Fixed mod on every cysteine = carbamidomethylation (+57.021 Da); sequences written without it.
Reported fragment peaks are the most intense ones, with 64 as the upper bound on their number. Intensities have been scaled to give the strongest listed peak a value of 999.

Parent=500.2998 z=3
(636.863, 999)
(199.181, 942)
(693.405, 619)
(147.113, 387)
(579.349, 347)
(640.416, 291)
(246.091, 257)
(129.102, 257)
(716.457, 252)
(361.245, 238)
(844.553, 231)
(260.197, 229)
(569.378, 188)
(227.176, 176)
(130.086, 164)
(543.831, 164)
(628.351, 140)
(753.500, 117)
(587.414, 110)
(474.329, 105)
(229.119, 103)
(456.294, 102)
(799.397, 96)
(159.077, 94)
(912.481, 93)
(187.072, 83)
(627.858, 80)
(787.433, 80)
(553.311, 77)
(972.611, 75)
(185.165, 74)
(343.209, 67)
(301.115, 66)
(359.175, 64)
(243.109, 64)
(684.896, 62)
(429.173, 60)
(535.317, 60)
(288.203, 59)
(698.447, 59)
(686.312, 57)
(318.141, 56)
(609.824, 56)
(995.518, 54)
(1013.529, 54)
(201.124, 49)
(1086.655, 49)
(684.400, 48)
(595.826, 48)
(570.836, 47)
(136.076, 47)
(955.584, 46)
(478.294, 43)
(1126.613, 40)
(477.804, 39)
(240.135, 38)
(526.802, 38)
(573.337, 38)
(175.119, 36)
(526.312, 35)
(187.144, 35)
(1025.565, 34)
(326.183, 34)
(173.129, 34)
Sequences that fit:
#1 LLDANQKELLTLK: 99%
Modified residues: none
Theoretical neutral mass: 1497.8766 Da
Error: +0.6 ppm
Cleavages seen: 12 of 12
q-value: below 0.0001
Protein: Membrane-bound component of nickel/cobalt ECF transporter, NikN-like (SMUL_1633, A0AA86ALI9)
Protein positions: 50-62
Organism: Sulfurospirillum multivorans
Measured neutral mass: 1497.878 Da
Stretches of unproven order: none
Peak annotations:
mz,ion
636.86,y11++
199.18,a2
693.41,y12++
147.11,y1
579.35,y10++
129.10,y1-H2O
716.46,y6
361.25,y3
844.55,y7
260.20,y2
227.18,b2
130.09,y1-NH3
543.83,y9++
628.35,y11-NH3++
587.41,y5
474.33,y4
229.12,internal LD
159.08,internal DA-CO
912.48,b8
187.07,internal DA
627.86,y11-H2O++
972.61,y8
301.12,internal DAN
243.11,internal NQ
684.90,y12-NH3++
429.17,internal DANQ
535.32,y9-NH3++
698.45,y6-H2O
201.12,internal LD-CO
1086.66,y9
684.40,y12-H2O++
570.84,y10-NH3++
955.58,y8-NH3
478.29,y8-NH3++
477.80,y8-H2O++
1025.57,b9

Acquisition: Organisms in this study: Sulfurospirillum multivorans and Sulfurospirillum cavolei NBRC 109482. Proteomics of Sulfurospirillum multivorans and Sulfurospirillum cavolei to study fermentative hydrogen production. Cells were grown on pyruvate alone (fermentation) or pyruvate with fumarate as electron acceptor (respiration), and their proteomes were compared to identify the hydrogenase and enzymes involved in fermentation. Experimental condition: material: cells; extract: crude extract, short SDS gel cleanup. Peptides were generated by digestion with trypsin. For these measurements the instrument was Orbitrap Fusion and fragmentation was done by HCD.